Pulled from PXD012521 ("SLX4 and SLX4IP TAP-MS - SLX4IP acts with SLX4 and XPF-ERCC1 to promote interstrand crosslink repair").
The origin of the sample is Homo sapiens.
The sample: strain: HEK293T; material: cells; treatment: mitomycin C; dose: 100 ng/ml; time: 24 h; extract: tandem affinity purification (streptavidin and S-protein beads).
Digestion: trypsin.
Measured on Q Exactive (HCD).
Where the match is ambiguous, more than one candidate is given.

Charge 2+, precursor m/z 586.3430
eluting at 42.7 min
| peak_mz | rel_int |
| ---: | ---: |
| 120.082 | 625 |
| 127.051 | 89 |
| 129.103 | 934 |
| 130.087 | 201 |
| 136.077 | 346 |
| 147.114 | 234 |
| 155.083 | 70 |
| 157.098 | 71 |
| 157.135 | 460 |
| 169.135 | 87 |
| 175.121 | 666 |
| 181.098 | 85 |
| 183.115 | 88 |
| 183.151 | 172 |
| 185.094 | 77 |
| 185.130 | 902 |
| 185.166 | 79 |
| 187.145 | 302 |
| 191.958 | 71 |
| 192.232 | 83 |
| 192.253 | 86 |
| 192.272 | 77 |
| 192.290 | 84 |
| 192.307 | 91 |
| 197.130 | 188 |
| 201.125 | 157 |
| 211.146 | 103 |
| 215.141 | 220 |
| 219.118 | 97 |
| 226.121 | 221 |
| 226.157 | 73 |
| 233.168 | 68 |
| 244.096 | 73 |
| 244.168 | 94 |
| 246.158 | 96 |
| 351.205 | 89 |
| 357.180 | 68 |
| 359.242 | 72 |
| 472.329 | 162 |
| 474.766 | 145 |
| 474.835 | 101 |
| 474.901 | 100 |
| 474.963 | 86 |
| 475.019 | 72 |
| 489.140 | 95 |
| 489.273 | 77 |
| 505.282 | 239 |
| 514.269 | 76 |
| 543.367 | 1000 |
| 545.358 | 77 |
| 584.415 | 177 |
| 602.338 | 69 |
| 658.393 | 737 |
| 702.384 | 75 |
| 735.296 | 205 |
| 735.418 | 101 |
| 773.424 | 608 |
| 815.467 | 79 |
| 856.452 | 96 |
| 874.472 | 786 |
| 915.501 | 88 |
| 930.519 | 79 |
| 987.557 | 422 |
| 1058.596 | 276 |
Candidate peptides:
1. IALTDN(+0.98)ALIAR [firm, 99%]
Formula: C51H90N14O17; Calculated mass: 1170.6608 Da; Bond coverage: 10 of 10; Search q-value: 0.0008; Neutral mass: 1170.671 Da
Fragment assignments:
* 175.121 = y1
* 246.158 = y2
* 359.242 = y3
* 472.329 = y4
* 543.367 = y5
* 658.393 = y6
* 773.424 = y7
* 874.472 = y8
* 987.557 = y9
* 1058.596 = y10
* 185.130 = b2
* 157.135 = a2
* 187.145 = int LT-CO
* 197.130 = int LT-H2O
* 215.141 = int LT